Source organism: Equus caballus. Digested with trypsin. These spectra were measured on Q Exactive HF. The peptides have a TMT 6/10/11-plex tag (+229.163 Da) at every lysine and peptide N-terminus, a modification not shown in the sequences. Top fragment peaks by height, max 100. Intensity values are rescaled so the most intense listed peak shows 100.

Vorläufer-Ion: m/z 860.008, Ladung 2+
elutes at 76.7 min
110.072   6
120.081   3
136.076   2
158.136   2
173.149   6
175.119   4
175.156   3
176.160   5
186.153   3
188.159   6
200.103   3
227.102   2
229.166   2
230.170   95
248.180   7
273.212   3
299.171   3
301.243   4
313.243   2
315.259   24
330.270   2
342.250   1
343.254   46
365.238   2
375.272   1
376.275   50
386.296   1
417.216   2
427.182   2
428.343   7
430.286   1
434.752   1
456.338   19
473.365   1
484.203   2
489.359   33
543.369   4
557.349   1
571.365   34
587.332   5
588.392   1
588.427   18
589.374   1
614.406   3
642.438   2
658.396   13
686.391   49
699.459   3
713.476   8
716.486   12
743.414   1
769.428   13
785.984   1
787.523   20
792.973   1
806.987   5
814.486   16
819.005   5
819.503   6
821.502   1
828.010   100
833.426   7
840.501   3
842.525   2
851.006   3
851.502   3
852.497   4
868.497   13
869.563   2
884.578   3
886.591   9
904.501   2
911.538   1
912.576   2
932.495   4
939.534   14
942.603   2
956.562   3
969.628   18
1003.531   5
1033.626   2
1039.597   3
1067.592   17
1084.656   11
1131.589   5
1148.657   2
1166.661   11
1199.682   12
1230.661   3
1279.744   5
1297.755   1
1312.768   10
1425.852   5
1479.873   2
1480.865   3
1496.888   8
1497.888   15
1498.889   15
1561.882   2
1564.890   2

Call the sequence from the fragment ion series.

The neutral mass is 1718.001 Da for the 2+ precursor at m/z 860.008.

The y ladder begins at 19.018 (water plus a proton) and is read from the C-terminus:
y1 376.275: +357.257 = K(+229.16)
y2 489.359: +113.084 = L/I
y3 588.427: +99.068 = V
y4 716.486: +128.059 = Q
y5 787.523: +71.037 = A
y6 886.591: +99.068 = V
y7 1033.626: +147.035 = M(+15.99)
y8 1148.657: +115.031 = D
From the last y ion to the whole peptide (MH+): 570.35 = an unresolved gap

Beginning at a proton (1.007), read the b ions from the N-terminus:
b1 343.254: +342.247 = L/I with the terminal +229.16
b2 456.338: +113.084 = L/I
b3 571.365: +115.027 = D
b4 686.391: +115.026 = D
b5 833.426: +147.035 = M(+15.99)
b6 932.495: +99.069 = V
b7 1003.531: +71.036 = A
b8 1131.589: +128.058 = Q
b9 1230.661: +99.072 = V
Step from the final b ion to the whole peptide (MH+ - H2O): 470.34 = possibly K(+229.16) + L/I (order not shown)

Sequence matched: LIDDM[+15.9949]VAQVLK (theoretical mass 1718.005 Da). The masses do not tell L from I, so that choice is not read from the ladders.

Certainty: very strong
Annotation: prec-CH4SO++ 828.010, cleaved tag 230.170, y1 376.275, b4 686.391, b1 343.254, b3 571.365, y2 489.359, a1 315.259, y5 787.523, b2 456.338, y7-CH4SO 969.628, y3 588.427, b8-CH4SO 1067.592, b7-CH4SO 939.534, b6-CH4SO 868.497, b5-CH4SO 769.428, a4 658.396, y4 716.486, y9-CH4SO 1199.682, b9-CH4SO 1166.661, y8-CH4SO 1084.656, y10-CH4SO 1312.768, y6 886.591, b5 833.426, a2 428.343, b10-CH4SO 1279.744, b8 1131.589, b7 1003.531, a3 543.369, b6 932.495, prec-NH3++ 851.502, internal VAQ 299.171, y4-NH3 699.459, prec-H2O++ 851.006, b9 1230.661, y8 1148.657, y7 1033.626, a6 904.501, y6-NH3 869.563